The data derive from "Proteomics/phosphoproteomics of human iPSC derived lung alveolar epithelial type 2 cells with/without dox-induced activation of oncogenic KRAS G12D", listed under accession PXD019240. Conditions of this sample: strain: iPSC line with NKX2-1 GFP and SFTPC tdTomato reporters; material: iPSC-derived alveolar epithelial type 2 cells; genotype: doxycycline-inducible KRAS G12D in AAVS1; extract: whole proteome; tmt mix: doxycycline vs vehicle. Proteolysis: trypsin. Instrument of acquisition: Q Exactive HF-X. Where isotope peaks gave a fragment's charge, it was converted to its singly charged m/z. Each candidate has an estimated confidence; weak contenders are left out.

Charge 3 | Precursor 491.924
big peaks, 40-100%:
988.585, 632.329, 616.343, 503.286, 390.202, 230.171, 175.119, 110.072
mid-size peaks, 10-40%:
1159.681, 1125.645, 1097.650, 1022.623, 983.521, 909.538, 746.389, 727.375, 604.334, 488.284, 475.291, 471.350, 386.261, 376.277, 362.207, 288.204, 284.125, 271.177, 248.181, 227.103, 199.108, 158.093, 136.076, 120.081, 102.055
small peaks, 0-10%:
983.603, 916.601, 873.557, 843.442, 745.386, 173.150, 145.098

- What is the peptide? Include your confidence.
  [TMT6plex]-C[Carbamidomethyl]LEPEGAAELR
Match confidence: 99%
Could also be: none found

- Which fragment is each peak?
  y1 175.119; y2 288.204; y4 488.284; y6 616.343; y7 745.386; b1 390.202; b2 503.286; b3 632.329; y1-NH3 158.093; y2-NH3 271.177; y7-H2O 727.375; a1 362.207; a2 475.291; a3 604.334; internal PEG 284.125; Imm-E 102.055; tag ion 230.171

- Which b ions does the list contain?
  b1, b2 and b3.

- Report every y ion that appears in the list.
  y1, y2, y4, y6 and y7.